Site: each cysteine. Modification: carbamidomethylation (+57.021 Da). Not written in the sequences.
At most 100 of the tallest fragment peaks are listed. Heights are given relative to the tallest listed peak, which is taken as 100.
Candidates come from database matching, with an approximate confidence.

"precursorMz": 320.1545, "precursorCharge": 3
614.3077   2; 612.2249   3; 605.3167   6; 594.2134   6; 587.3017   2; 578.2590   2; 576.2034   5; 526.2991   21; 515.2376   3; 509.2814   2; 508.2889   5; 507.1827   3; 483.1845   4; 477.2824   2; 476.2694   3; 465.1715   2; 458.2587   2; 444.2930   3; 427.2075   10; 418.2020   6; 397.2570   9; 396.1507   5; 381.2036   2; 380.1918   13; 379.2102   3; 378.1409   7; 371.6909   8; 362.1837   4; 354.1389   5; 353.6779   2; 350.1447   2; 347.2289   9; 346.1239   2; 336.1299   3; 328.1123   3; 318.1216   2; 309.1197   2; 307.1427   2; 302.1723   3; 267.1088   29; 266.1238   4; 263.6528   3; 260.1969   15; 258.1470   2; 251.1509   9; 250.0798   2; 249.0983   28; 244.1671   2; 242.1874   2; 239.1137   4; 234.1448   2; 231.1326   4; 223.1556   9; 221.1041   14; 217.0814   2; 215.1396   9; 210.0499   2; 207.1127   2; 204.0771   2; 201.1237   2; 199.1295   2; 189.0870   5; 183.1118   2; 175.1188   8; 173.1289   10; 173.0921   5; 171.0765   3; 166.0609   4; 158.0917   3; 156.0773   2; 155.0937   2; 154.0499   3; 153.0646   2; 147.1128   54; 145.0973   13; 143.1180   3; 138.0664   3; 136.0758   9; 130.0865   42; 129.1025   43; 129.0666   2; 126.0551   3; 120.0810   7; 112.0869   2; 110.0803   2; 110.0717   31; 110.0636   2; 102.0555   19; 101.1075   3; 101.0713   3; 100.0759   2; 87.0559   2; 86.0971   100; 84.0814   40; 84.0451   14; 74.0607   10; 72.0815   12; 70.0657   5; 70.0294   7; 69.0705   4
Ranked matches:
- SEHEESLK, 0.75
- SEHEESIK, 0.20
The sequence fits with Ile and with Leu.
Explained peaks (top candidate):
immonium L/I 86.0971
y1 147.1128
y1-H2O 129.1025
y1-NH3 130.0865
immonium K-NH3 84.0814
immonium H 110.0717
immonium E 102.0555
y2 260.1969
immonium E-H2O 84.0451
y1²⁺ 74.0607
y7-H2O²⁺ 427.2075
y3 347.2289
y6²⁺ 371.6909
EHE-H2O internal 378.1409
b5-H2O 594.2134
y5 605.3167
b3 354.1389
EHE internal 396.1507
a2 189.0870
b4 483.1845
y4 476.2694
b5 612.2249
immonium K 101.1075
b3-H2O 336.1299
EES-H2O internal 328.1123
b4-H2O 465.1715
y4-H2O 458.2587
y2-H2O 242.1874
y5-H2O 587.3017
b2 217.0814
EES internal 346.1239

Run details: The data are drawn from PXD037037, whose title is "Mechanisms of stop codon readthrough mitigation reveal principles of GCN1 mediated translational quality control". Organisms in this study: Caenorhabditis elegans and Homo sapiens. Digestion was done with trypsin. Measured on Q Exactive HF (HCD).